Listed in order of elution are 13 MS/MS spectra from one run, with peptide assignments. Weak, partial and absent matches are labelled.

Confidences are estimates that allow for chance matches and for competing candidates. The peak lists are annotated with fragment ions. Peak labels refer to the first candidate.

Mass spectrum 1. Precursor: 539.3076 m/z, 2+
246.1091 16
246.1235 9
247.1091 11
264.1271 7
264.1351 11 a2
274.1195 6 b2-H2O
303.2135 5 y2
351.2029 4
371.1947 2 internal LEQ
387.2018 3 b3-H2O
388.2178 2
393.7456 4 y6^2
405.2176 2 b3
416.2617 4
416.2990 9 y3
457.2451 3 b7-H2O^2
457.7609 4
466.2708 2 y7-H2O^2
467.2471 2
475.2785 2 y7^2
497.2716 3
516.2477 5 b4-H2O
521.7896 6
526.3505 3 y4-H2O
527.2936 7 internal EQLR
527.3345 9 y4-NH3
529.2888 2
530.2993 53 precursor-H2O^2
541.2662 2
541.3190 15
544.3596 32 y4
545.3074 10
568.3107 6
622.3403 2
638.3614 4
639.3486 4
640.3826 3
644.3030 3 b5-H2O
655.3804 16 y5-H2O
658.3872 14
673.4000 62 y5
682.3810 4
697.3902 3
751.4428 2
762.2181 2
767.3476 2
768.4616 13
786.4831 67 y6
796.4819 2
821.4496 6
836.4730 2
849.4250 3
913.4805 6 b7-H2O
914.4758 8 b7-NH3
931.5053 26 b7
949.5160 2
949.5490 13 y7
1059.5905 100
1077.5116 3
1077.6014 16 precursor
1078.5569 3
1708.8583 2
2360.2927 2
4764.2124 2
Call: QYLEQLRK
Confidence: almost certain
Monoisotopic mass: 1076.5978 Da
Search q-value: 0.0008

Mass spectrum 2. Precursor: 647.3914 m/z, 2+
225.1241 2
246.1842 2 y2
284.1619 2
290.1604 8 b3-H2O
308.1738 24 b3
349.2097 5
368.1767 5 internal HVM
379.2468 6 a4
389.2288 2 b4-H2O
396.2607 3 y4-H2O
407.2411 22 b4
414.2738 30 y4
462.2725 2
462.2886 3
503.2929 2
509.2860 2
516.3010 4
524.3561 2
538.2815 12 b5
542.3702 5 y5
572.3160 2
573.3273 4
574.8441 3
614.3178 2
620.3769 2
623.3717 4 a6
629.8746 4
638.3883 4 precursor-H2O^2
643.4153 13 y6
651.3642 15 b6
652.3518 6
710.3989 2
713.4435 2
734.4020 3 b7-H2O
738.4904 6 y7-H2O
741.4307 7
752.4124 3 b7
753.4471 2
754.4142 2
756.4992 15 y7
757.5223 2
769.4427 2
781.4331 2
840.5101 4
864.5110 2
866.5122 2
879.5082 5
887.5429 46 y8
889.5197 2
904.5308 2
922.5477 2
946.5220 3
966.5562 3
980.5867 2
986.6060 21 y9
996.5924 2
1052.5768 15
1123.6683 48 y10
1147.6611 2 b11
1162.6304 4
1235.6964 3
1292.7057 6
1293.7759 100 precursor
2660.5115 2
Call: GIHVMITKPAVK
Confidence: almost certain
Monoisotopic mass: 1292.7639 Da
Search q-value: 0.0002

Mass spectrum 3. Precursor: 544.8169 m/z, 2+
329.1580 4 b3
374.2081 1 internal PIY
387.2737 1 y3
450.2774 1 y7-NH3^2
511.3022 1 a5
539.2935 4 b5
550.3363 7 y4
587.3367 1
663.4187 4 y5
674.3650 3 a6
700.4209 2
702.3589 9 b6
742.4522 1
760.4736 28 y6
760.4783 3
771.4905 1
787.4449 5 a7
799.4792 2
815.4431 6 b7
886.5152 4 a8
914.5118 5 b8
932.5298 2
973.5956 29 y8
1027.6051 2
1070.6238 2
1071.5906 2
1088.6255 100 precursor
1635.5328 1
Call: DGRPIYIVR
Confidence: almost certain
Monoisotopic mass: 1087.6138 Da
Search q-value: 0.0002

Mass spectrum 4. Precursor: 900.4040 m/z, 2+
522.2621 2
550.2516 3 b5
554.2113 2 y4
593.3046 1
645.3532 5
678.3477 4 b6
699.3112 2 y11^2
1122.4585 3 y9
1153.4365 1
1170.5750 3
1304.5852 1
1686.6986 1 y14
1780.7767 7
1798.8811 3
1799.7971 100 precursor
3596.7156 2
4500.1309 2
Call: LSSDFKPENIDC(+57.02)SC(+57.02)K
Confidence: more likely than not
Alternatives: LSSDFKPENLDC(+57.02)SC(+57.02)K (less likely)
I/L variants: identical fragment masses.

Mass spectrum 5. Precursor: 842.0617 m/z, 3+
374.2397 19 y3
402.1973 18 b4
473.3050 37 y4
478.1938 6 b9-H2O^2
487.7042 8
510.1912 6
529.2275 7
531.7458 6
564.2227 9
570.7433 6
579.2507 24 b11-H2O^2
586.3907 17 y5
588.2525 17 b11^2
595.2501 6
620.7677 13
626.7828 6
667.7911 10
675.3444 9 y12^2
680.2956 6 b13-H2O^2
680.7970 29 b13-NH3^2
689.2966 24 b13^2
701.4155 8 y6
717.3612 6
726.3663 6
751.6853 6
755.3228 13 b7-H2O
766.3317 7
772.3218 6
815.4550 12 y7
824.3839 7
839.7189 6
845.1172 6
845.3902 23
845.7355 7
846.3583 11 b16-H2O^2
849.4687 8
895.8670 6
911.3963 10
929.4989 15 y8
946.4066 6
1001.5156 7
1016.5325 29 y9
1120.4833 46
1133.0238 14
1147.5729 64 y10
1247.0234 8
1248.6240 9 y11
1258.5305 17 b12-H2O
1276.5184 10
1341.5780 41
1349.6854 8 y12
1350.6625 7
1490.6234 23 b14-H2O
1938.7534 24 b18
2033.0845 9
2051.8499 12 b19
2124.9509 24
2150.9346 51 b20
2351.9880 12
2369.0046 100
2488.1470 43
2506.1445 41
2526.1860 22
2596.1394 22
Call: SKADC(+57.02)PNAETTTTMSNNDIVINK
Confidence: almost certain
Monoisotopic mass: 2523.1581 Da
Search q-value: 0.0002

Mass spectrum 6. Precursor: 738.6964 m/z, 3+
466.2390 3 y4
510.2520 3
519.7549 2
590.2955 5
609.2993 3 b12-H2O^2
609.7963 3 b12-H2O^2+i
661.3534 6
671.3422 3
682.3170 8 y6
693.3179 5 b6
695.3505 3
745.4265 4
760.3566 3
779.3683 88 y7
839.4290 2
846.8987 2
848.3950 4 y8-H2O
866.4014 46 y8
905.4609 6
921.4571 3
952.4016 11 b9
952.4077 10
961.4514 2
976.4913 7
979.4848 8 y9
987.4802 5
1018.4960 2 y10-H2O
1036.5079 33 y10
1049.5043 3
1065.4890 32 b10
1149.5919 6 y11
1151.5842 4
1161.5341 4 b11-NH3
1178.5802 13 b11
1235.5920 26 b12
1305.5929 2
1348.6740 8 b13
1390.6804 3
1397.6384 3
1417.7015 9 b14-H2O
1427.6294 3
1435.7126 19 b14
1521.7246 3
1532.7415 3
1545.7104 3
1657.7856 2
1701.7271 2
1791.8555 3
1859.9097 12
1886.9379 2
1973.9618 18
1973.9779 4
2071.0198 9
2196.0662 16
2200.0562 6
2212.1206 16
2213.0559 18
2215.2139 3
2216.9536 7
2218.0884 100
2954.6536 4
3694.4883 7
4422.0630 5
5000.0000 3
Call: TYDKGQSGDLLGLSPTDYAGR
Confidence: highly likely
Monoisotopic mass: 2213.0600 Da
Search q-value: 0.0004

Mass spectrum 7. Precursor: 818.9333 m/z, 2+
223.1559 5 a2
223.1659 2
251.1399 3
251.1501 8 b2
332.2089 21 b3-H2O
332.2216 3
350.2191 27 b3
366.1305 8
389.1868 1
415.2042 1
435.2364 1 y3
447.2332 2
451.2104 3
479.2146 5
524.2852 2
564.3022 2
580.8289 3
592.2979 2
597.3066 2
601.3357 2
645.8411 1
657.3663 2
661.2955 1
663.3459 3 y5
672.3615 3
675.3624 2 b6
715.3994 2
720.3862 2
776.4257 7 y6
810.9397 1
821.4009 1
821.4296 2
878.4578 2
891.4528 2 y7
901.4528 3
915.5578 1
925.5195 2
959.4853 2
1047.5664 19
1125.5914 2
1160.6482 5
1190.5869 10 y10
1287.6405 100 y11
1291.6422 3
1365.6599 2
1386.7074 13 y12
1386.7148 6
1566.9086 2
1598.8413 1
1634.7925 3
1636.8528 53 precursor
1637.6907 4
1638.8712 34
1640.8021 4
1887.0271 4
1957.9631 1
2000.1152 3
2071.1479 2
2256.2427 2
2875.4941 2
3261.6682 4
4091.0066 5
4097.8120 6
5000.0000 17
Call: HIVPPMADIVEYPR
Confidence: almost certain
Monoisotopic mass: 1635.8443 Da
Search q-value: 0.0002

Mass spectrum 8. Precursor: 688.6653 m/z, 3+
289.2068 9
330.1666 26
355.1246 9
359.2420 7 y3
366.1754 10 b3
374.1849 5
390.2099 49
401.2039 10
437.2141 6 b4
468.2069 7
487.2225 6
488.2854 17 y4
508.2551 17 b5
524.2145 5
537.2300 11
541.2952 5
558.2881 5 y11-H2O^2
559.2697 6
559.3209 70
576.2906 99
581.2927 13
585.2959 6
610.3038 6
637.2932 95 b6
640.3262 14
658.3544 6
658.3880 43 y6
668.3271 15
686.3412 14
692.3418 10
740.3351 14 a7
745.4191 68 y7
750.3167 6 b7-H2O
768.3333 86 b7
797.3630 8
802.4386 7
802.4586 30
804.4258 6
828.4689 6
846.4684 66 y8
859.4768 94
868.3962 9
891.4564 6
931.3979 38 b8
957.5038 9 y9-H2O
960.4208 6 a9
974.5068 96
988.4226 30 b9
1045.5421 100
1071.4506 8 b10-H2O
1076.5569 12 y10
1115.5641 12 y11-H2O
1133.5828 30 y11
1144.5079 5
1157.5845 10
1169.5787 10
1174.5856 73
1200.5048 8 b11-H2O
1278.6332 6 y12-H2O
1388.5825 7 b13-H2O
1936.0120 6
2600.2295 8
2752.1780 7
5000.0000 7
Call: HLDAAEMYGTETSIGEALR
Confidence: almost certain
Monoisotopic mass: 2062.9630 Da
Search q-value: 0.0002

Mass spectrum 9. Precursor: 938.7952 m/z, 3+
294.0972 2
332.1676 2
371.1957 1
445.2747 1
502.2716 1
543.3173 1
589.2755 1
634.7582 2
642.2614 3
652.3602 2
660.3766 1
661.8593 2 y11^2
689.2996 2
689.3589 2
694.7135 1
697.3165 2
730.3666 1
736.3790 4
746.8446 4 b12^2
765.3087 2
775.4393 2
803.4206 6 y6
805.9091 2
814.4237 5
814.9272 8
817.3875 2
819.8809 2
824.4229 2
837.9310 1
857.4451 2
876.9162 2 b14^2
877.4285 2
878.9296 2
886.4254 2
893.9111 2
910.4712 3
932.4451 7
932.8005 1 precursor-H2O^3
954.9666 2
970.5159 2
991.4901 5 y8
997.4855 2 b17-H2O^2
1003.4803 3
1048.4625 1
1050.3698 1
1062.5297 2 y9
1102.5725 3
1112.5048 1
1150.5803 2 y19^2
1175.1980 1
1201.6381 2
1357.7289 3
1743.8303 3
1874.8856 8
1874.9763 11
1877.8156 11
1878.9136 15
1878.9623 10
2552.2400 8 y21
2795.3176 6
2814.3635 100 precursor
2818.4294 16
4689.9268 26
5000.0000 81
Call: VYHDMTRPITDYFIATSHNTYIR
Confidence: highly likely
Monoisotopic mass: 2813.3595 Da
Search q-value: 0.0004

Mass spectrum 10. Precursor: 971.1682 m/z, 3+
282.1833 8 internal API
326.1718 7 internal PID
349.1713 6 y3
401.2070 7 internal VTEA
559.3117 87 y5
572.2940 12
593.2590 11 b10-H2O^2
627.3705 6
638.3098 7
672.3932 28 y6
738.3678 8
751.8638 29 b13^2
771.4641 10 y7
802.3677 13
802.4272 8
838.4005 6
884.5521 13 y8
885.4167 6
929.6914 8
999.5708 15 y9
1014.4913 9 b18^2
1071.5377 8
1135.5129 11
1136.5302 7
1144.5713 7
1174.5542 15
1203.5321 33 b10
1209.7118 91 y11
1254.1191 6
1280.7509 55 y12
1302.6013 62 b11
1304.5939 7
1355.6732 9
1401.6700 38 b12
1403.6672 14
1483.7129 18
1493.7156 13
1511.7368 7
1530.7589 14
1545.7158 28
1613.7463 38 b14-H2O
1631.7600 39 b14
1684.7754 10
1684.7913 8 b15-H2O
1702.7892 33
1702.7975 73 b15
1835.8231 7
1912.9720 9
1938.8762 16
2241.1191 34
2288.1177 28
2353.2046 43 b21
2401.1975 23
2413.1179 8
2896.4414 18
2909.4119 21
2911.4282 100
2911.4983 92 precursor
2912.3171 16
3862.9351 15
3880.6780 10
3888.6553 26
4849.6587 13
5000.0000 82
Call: VEDKEQSC(+57.02)QVVVTEAPIDIVIPLSDK
Confidence: highly likely
Monoisotopic mass: 2910.4896 Da
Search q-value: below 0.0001

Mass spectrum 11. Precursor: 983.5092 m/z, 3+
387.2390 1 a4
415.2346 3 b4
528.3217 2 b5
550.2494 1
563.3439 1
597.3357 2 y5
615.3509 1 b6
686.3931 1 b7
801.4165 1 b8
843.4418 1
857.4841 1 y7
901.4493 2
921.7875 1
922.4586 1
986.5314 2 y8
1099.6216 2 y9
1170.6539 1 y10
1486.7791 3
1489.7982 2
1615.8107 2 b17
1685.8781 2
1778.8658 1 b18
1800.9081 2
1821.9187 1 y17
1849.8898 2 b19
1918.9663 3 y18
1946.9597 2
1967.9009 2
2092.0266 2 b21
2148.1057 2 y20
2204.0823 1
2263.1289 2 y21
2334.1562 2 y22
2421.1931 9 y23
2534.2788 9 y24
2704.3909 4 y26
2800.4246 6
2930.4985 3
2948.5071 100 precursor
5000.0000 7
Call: FPGIISADTKPGGGTTDYAIEIFHEALK
Confidence: almost certain
Monoisotopic mass: 2947.4967 Da
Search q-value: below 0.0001

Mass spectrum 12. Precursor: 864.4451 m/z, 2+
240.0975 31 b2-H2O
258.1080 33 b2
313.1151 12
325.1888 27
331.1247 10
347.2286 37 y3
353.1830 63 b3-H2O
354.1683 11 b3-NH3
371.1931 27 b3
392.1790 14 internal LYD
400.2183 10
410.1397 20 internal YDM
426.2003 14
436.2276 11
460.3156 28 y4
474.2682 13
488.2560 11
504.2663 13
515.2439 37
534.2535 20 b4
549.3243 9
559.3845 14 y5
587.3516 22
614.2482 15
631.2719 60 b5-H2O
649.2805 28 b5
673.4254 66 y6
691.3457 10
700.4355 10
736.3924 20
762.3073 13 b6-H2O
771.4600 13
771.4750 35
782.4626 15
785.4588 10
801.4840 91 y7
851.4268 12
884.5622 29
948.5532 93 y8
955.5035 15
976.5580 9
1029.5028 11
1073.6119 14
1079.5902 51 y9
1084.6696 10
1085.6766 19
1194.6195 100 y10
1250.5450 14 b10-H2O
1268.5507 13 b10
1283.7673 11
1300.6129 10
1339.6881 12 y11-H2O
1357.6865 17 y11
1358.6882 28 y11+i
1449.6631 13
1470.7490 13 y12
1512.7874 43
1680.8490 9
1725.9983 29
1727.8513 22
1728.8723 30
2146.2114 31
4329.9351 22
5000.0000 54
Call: EQLYDMFQNVLSIK
Confidence: almost certain
Monoisotopic mass: 1726.8600 Da
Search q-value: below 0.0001
Probable co-eluting peptide: NESIAQSLIAILAQQK (2+), giving b3 331.12, y4 474.27, b5 515.24, y5 587.35, y6 700.44, y7 771.48, y8 884.56, y10 1084.67, y12 1283.77

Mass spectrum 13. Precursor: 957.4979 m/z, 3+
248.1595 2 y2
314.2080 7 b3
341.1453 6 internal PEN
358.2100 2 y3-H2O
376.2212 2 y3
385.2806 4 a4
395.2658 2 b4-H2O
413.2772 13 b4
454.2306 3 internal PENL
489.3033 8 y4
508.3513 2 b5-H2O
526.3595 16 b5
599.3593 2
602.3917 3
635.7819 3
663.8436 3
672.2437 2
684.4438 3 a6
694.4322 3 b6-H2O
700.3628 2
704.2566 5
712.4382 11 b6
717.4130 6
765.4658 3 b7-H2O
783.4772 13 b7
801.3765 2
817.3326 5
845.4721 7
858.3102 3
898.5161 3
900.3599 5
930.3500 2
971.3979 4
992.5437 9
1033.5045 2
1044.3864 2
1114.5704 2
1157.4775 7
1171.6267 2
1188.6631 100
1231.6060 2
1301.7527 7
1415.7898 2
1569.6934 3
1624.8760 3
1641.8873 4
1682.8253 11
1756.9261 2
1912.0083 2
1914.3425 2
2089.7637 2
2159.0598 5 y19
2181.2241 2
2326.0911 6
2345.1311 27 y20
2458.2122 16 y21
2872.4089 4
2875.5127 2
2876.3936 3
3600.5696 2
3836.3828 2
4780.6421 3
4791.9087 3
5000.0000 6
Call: SILVIWADDVDPENLPVFQETLQTK
Confidence: highly likely
Monoisotopic mass: 2869.4749 Da
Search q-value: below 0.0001

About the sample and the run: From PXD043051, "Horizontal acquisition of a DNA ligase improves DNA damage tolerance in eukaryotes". Sample: Adineta vaga. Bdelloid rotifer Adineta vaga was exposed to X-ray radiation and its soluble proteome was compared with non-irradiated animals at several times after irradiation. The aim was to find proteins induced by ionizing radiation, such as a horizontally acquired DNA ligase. Sample conditions: material: whole animal soluble protein extract. The protease here was trypsin. The experiment used timsTOF Pro as its mass spectrometer.